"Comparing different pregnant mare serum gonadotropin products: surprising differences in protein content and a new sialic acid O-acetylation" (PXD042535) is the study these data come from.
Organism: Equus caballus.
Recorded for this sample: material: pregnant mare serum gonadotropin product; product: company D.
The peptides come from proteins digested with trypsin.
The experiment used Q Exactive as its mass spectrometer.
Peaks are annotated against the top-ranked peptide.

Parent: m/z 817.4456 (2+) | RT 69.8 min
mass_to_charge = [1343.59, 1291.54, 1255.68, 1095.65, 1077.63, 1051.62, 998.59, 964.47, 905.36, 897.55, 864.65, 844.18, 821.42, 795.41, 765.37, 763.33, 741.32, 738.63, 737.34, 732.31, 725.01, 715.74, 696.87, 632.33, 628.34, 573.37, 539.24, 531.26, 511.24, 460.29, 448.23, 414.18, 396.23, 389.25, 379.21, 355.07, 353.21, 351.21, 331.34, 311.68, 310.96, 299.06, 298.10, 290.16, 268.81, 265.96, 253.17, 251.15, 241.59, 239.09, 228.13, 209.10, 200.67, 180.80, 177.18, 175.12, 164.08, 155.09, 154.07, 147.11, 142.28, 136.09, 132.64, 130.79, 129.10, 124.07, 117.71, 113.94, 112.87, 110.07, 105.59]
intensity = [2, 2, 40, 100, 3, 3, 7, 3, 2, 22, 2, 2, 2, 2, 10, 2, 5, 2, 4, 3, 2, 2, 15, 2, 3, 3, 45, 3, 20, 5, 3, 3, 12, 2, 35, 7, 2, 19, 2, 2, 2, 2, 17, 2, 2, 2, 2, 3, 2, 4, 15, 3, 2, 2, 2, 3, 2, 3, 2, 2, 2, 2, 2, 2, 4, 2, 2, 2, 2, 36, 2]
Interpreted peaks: {"y1 +R": 175.12, "y3 +TI": 389.25, "y4 +A": 460.29, "y5 +I": 573.37, "y8 +PQV": 897.55, "y9 +T": 998.59, "y10 +P": 1095.65, "y11 +C[Carbamidomethyl]": 1255.68, "y11++": 628.34, "y12++ +H": 696.87, "b4": 379.21, "b5 +C[Carbamidomethyl]": 539.24, "b7 +PT": 737.34, "b10++ +PQV": 531.26, "y10-H2O": 1077.63, "a4": 351.21, "a5": 511.24, "int. QV": 228.13, "int. LH": 251.15, "int. HC[Carbamidomethyl]": 298.10, "imm H": 110.07}
Candidates, best first: {"AGLHC[Carbamidomethyl]PTPQVIATIR": "high, 99%"}
Modifications: carbamidomethylation on C5; Theoretical neutral mass: 1632.8770 Da; Precursor mass error: -0.2 ppm; Share of listed intensity explained: 74%; Bonds covered: 9 of 14; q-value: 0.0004; Protein match: Multifunctional fusion protein (LOC100630489, F6RMK1); Protein's organism: Equus caballus; Stretches of unproven order: A1-L3, P8-V10, T13-I14